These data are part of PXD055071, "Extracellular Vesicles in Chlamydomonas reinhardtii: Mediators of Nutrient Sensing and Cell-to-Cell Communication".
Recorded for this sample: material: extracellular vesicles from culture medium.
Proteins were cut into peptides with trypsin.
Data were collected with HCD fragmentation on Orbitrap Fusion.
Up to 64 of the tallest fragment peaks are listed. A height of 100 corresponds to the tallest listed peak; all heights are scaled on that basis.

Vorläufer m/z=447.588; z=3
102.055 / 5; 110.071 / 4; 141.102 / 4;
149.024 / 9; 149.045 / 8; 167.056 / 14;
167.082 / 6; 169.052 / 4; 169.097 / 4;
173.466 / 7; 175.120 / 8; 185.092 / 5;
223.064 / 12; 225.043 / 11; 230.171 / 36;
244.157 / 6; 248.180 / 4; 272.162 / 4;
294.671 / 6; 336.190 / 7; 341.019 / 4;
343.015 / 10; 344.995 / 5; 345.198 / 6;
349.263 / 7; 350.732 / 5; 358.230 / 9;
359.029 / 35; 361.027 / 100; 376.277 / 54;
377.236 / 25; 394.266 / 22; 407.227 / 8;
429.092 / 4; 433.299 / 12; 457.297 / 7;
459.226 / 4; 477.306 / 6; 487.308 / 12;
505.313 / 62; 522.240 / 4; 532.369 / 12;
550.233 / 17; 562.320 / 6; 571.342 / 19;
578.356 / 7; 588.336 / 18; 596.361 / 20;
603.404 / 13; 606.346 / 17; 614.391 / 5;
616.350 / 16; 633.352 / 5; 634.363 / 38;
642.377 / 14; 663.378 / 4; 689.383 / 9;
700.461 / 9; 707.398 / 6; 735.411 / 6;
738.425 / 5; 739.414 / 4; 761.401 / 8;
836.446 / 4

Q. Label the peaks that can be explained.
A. y1 376.277, y2 505.313, y3 634.363, y4 735.411, b1 377.236, b3 606.346, b4 707.398, b5 836.446, y2-H2O 487.308, y2-H2O^2 244.157, y3-H2O 616.350, b3-H2O 588.336, b4-H2O 689.383, a2 477.306, a3 578.356, immonium E 102.055, cleaved tag 230.171

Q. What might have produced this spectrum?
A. [TMT6plex]-FQTTEEK[TMT6plex]
Estimated probability: 0.98

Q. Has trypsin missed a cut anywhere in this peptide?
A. None were missed.

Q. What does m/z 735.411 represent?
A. m/z 735.411 is assigned as y4, that is, the last 4 residues (TEEK), charge 1+.

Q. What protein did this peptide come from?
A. Uncharacterized protein (CHLRE_10g417700v5, A8ID84), residues 371 to 377 (shared; other genes: 1).